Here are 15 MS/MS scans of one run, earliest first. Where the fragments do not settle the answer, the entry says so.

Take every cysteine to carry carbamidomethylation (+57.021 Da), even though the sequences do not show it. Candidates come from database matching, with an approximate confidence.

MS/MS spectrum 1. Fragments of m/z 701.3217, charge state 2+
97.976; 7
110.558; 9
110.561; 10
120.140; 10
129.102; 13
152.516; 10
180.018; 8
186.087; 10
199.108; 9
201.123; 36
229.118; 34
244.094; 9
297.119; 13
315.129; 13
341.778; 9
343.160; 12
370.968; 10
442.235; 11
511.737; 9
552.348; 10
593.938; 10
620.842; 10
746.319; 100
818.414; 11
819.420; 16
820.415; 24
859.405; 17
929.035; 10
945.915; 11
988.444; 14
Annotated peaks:
| m/z | ion |
|---|---|
| 746.32 | y6 |
| 859.41 | y7 +L |
| 988.44 | y8 +E |
| 229.12 | b2 +VE |
| 343.16 | b3 +N |
| 129.10 | y1-H2O |
| 201.12 | a2 |
| 186.09 | internal-NA |
| 244.09 | internal-EN |
| 297.12 | internal-ENA-H2O |
| 315.13 | internal-ENA |
Leading candidate: VENAELPEDEEK 0.90
Chemical formula: C58H92N14O26 | Matched intensity: 57% | Protein's organism: Sparus aurata

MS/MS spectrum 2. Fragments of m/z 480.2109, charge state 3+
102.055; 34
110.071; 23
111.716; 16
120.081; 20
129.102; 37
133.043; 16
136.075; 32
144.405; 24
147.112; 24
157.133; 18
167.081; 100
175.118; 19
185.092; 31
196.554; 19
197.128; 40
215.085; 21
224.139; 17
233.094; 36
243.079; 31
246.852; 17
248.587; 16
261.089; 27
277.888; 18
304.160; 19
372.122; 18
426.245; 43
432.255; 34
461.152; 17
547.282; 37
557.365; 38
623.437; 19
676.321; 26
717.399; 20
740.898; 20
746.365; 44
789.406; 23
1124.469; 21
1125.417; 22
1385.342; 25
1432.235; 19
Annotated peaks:
| m/z | ion |
|---|---|
| 147.11 | y1 +K |
| 432.26 | y3 +ER |
| 547.28 | y4 +D |
| 676.32 | y5 +E |
| 789.41 | y6 +L |
| 261.09 | b2 +EM |
| 129.10 | y1-H2O |
| 243.08 | b2-H2O |
| 372.12 | b3-H2O |
| 102.06 | a1 |
| 233.09 | a2 |
Leading candidate: EMEMELEDERK 0.99
Chemical formula: C57H95N15O24S2 | Matched intensity: 30% | Protein's organism: Sparus aurata

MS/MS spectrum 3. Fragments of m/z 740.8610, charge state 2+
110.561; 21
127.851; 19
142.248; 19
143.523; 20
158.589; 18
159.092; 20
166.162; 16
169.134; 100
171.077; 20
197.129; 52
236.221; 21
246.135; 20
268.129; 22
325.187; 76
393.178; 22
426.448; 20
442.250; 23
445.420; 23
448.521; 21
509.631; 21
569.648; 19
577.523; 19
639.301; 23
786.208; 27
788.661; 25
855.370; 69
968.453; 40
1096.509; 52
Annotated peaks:
| m/z | ion |
|---|---|
| 639.30 | y5 |
| 855.37 | y7 +SE |
| 968.45 | y8 +I |
| 1096.51 | y9 +Q |
| 171.08 | b2-H2O |
| 268.13 | b3-H2O |
| 325.19 | internal-PVQ |
Leading candidate: TSPVQISEAEYEK 0.90
Chemical formula: C64H101N15O25 | Matched intensity: 36% | Protein's organism: Sparus aurata

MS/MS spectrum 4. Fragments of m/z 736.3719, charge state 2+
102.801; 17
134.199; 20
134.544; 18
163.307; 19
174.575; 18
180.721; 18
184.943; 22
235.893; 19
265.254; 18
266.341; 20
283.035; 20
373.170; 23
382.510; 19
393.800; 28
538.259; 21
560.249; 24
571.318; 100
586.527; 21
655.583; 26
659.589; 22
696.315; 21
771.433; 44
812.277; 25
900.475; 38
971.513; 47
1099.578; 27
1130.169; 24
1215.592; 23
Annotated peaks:
| m/z | ion |
|---|---|
| 571.32 | y5 |
| 771.43 | y7 +SL |
| 900.48 | y8 +E |
| 971.51 | y9 +A |
| 1099.58 | y10 +Q |
| 373.17 | b4 |
Leading candidate: SGIDQAESLPTTPR 0.90
Chemical formula: C61H102N18O24 | Matched intensity: 38% | Protein's organism: Sparus aurata

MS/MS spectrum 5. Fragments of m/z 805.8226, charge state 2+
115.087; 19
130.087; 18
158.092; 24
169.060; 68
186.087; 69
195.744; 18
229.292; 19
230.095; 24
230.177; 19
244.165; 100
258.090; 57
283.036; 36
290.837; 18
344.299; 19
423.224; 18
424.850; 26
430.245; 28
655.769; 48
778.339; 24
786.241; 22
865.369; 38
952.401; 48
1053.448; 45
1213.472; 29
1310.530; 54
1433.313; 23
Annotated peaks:
| m/z | ion |
|---|---|
| 244.17 | y2 +PK |
| 430.25 | y3 +W |
| 778.34 | y6 +GCM |
| 865.37 | y7 +S |
| 952.40 | y8 +S |
| 1053.45 | y9 +T |
| 1213.47 | y10 +C |
| 1310.53 | y11 +P |
| 655.77 | y11 2+ |
| 186.09 | b2 +NA |
| 130.09 | y1-NH3 |
| 169.06 | b2-NH3 |
| 158.09 | a2 |
| 230.10 | internal-PC-CO |
| 258.09 | internal-PC |
Leading candidate: NADPCTSSGCMWPK 0.99
Chemical formula: C65H99N19O23S3 | Matched intensity: 74% | Protein's organism: Sparus aurata

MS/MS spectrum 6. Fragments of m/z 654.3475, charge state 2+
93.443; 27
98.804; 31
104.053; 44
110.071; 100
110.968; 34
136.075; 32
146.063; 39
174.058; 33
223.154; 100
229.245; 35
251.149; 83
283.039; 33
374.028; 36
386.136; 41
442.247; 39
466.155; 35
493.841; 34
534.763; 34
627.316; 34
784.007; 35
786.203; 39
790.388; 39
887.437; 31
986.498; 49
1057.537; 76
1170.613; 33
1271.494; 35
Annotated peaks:
| m/z | ion |
|---|---|
| 887.44 | y8 |
| 986.50 | y9 +V |
| 1057.54 | y10 +A |
| 1170.61 | y11 +L |
| 251.15 | b2 +HL |
| 223.15 | a2 |
| 110.07 | H immonium |
Leading candidate: HLAVEWGPSGVR 0.90
Chemical formula: C59H90N18O16 | Matched intensity: 40% | Protein's organism: Sparus aurata

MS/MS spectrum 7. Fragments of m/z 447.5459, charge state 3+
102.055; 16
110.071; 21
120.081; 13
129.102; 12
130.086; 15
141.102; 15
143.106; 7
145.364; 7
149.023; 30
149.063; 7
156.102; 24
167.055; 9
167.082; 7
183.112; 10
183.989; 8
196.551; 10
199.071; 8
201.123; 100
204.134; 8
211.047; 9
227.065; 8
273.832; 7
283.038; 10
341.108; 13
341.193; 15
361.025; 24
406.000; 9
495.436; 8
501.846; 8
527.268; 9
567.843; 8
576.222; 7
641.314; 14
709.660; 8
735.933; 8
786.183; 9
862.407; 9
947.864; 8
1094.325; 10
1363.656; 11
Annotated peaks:
| m/z | ion |
|---|---|
| 204.13 | y2 +GK |
| 341.19 | y3 +H |
| 527.27 | y4 +W |
| 641.31 | y5 +N |
| 129.10 | y1-H2O |
| 130.09 | y1-NH3 |
| 201.12 | a2 |
| 102.06 | E immonium |
| 110.07 | H immonium |
Leading candidate: DIEDNLNWHGK 0.90
Chemical formula: C58H85N17O20 | Matched intensity: 39% | Protein's organism: Sparus aurata

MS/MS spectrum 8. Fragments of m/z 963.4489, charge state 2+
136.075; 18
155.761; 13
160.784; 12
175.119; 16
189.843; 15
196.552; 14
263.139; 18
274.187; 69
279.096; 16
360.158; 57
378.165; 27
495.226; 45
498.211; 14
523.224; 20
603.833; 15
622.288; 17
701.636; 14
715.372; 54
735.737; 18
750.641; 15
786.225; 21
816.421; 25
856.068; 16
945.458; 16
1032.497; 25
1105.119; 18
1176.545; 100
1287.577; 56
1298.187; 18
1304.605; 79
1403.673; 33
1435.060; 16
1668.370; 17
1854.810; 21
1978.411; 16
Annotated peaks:
| m/z | ion |
|---|---|
| 175.12 | y1 +R |
| 274.19 | y2 +V |
| 715.37 | y6 |
| 816.42 | y7 +T |
| 945.46 | y8 +E |
| 1032.50 | y9 +S |
| 1176.55 | y11 +GS |
| 1304.61 | y12 +Q |
| 1403.67 | y13 +V |
| 360.16 | b3 +MLD |
| 523.22 | b4 +Y |
| 622.29 | b5 +V |
| 1287.58 | y12-NH3 |
| 495.23 | a4 |
| 263.14 | internal-YV |
| 279.10 | internal-DY |
| 378.17 | internal-DYV |
| 136.08 | Y immonium |
Leading candidate: MLDYVQGSSETPQTDVR 0.99
Chemical formula: C80H128N22O31S | Matched intensity: 72% | Protein's organism: Sparus aurata

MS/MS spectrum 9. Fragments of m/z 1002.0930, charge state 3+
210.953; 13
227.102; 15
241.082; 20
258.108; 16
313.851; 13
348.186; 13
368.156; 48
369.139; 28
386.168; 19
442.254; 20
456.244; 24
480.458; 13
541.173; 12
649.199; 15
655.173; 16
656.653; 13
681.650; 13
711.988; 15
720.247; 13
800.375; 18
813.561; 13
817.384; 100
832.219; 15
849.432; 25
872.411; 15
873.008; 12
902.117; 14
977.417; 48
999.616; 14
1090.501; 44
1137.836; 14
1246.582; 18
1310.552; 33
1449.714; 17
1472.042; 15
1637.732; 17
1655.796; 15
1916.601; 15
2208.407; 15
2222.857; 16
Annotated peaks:
| m/z | ion |
|---|---|
| 817.38 | y7 |
| 977.42 | y8 +C |
| 1090.50 | y9 +L |
| 1246.58 | y11 +GV |
| 258.11 | b2 +QE |
| 386.17 | b3 +Q |
| 241.08 | b2-NH3 |
| 368.16 | b3-H2O |
| 369.14 | b3-NH3 |
| 227.10 | internal-PE |
Leading candidate: QEQPESGGCTHASEEMGVLCPNGCELK 0.60

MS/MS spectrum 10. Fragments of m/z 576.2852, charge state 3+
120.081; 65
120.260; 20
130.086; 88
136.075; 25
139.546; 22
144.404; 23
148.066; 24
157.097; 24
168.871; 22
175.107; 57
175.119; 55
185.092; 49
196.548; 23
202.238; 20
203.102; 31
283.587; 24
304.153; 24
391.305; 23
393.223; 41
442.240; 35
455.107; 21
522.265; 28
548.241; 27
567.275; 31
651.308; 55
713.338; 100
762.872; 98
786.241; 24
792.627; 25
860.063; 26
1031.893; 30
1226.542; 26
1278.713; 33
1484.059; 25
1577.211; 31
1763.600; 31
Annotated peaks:
| m/z | ion |
|---|---|
| 175.12 | y1 +R |
| 393.22 | y3 +AF |
| 522.27 | y4 +E |
| 651.31 | y5 +E |
| 713.34 | y11 2+ |
| 762.87 | y12 2+ +V |
| 203.10 | b2 +TT |
| 185.09 | b2-H2O |
| 175.11 | a2 |
| 548.24 | internal-FERD |
| 120.08 | F immonium |
Leading candidate: TTVFERDQVEEAFR 0.90
Chemical formula: C75H115N21O26 | Matched intensity: 46% | Protein's organism: Sparus aurata

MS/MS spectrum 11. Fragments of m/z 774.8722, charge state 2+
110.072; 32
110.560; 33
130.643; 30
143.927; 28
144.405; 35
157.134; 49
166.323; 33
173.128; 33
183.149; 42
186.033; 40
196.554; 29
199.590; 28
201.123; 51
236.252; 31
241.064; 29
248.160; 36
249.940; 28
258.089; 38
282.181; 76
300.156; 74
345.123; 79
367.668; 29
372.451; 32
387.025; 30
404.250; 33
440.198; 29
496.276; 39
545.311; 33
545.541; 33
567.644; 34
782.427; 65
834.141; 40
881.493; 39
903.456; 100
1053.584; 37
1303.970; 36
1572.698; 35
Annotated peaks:
| m/z | ion |
|---|---|
| 248.16 | y2 +TK |
| 404.25 | y4 +GV |
| 903.46 | y8 |
| 258.09 | b2 +CP |
| 345.12 | b3 +S |
| 440.20 | b4-H2O |
Leading candidate: CPSLSTPESWGVTK 0.90
Chemical formula: C67H105N17O23S | Matched intensity: 21% | Protein's organism: Sparus aurata

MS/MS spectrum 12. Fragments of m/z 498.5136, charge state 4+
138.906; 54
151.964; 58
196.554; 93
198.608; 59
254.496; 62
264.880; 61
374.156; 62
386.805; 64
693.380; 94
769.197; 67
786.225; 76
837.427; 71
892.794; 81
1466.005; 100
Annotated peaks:
| m/z | ion |
|---|---|
| 693.38 | y6 |
| 837.43 | b7 |
Leading candidate: ILLHMDNAYNIPNLHGR 0.60

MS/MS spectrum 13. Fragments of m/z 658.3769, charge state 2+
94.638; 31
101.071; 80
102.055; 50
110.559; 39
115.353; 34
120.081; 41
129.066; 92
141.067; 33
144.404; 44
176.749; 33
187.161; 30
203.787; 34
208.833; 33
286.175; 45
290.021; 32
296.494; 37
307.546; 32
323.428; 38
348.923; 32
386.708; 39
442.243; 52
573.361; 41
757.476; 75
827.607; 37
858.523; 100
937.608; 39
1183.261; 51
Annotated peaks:
| m/z | ion |
|---|---|
| 573.36 | y5 |
| 757.48 | y7 +AL |
| 858.52 | y8 +T |
| 129.07 | b2 +GA |
| 101.07 | a2 |
| 286.18 | internal-LTA |
| 102.06 | E immonium |
Leading candidate: GAESLTALVLDVK 0.90
Chemical formula: C58H102N14O20 | Matched intensity: 39% | Protein's organism: Sparus aurata

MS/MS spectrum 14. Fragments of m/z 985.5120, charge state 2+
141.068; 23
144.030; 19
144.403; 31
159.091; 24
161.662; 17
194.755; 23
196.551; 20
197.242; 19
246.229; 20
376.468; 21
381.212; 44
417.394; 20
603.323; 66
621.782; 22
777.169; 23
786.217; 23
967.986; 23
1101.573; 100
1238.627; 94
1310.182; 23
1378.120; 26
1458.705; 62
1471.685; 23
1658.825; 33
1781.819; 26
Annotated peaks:
| m/z | ion |
|---|---|
| 603.32 | y4 |
| 1101.57 | y9 |
| 1238.63 | y10 +H |
| 1458.71 | y12 +GY |
| 1658.83 | y14 +SL |
| 381.21 | b4-H2O |
| 159.09 | W immonium |
Leading candidate: TPLSLGYHGNIVDLWER 0.90
Chemical formula: C90H136N24O26 | Matched intensity: 51% | Protein's organism: Sparus aurata

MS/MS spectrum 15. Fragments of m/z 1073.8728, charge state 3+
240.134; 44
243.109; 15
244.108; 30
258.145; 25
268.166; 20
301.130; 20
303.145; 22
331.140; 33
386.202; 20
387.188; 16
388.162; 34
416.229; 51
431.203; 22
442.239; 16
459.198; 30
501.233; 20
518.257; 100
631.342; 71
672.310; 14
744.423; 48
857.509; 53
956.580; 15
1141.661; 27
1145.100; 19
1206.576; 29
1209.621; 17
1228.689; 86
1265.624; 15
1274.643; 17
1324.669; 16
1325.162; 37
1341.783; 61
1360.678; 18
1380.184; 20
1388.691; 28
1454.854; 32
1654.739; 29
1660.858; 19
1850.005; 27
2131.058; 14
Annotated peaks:
| m/z | ion |
|---|---|
| 518.26 | y4 |
| 631.34 | y5 +I |
| 744.42 | y6 +L |
| 857.51 | y7 +L |
| 956.58 | y8 +V |
| 1141.66 | y10 +AN |
| 1228.69 | y11 +S |
| 1341.78 | y12 +L |
| 1454.85 | y13 +L |
| 1850.01 | y17 |
| 1145.10 | y20 2+ +FEY |
| 1209.62 | y21 2+ +E |
| 1324.67 | y23 2+ +TE |
| 1388.69 | y25 2+ +GA |
| 258.15 | b3 +ISG |
| 386.20 | y3-H2O |
| 387.19 | y3-NH3 |
| 501.23 | y4-NH3 |
| 1265.62 | y22-NH3 2+ |
| 1380.18 | y25-NH3 2+ |
| 240.13 | b3-H2O |
| 243.11 | internal-NQ |
| 244.11 | internal-GW |
| 301.13 | internal-GWG |
| 331.14 | internal-SGW |
| 388.16 | internal-SGWG |
| 1325.16 | y23 2+ M+1 |
Leading candidate: ISGWGATEEFEYGSNHLLSANVLLINQEK 0.99
Chemical formula: C144H219N37O47 | Matched intensity: 75%

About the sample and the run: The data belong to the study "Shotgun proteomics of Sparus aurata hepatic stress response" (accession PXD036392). Taxonomy: Sparus aurata. Label-free shotgun proteomics of gilthead seabream liver to characterise the hepatic stress response. Three separate trials (overcrowding, repeated net handling with air exposure, and hypoxia) each compared a control group with a challenged group in triplicate tanks, with two fish sampled per tank. The peptides come from proteins digested with trypsin. Instrument of acquisition: Q Exactive.